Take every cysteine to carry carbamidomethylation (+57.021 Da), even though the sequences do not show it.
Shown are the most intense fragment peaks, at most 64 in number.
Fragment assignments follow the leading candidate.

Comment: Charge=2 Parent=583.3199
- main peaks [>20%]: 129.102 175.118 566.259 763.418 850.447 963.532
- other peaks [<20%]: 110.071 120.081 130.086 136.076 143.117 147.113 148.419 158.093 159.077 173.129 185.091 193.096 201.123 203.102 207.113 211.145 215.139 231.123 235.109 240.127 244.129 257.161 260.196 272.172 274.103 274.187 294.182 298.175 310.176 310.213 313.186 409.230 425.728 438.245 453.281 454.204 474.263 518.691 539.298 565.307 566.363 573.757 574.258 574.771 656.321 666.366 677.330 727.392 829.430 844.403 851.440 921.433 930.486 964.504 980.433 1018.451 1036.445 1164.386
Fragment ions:
y1+ +R 175.118
y2+ +P 272.172
y3+ +H 409.230
y6+ +TGV 666.366
y7+ +P 763.418
y8+ +S 850.447
y8++ 425.728
y9+ +I 963.532
b2+ +TT 203.102
y1-NH3+ 158.093
b2-H2O+ 185.091
b3-H2O+ 298.175
TG internal 159.077
IS-CO internal 173.129
IS internal 201.123
TI internal 215.139
immonium H 110.071
Plausible peptides: {"TTISPTGVHPR": 0.99}
PTMs: none | Calculated mass: 1164.6251 Da | Backbone bonds with an ion: 7 of 10 | Protein: MICOS complex subunit MIC13 (g.11060, A0A1B6GB62)

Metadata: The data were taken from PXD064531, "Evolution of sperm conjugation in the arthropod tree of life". Conditions of this sample: organism: Cuerna striata; material: spermatostyles (pooled from several males); extract: SDS-PAGE gel slice, in-gel tryptic digest; fraction: gel slice 2. The peptides result from digestion with trypsin. Measured on Orbitrap Fusion Lumos.